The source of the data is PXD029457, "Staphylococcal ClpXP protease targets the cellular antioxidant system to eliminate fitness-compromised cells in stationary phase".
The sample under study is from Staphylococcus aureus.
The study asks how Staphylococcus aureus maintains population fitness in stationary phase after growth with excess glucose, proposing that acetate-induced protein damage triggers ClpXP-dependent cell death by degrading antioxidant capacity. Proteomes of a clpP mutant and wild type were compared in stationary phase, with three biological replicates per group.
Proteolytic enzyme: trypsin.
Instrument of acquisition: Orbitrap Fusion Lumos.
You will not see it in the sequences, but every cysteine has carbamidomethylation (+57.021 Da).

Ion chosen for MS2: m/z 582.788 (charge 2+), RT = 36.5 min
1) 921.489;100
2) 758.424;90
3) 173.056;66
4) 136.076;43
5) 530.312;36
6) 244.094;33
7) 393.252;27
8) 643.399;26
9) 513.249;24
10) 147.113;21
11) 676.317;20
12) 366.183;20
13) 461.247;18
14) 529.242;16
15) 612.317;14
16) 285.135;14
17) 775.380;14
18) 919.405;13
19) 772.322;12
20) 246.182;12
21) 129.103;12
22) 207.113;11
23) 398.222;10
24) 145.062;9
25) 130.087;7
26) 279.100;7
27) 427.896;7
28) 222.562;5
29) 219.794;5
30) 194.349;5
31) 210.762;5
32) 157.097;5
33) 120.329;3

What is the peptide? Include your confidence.
DGAYDIHFVK
Certainty: high, 99%

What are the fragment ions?
y1 147.113
y2 246.182
y3 393.252
y4 530.312
y5 643.399
y6 758.424
y7 921.489
y7++ 461.247
b2 173.056
b3 244.094
b7 772.322
b8 919.405
y1-H2O 129.103
y1-NH3 130.087
a2 145.062
internal-YD 279.100
internal-HF 285.135
internal-IHF 398.222
internal-DIHF 513.249
internal-YDIH 529.242
immonium Y 136.076

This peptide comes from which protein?
Probable transglycosylase IsaA (isaA, P60158), residues 57 to 66 (other genes whose proteins hold it: 3).

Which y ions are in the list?
y1, y2, y3, y4, y5, y6 and y7.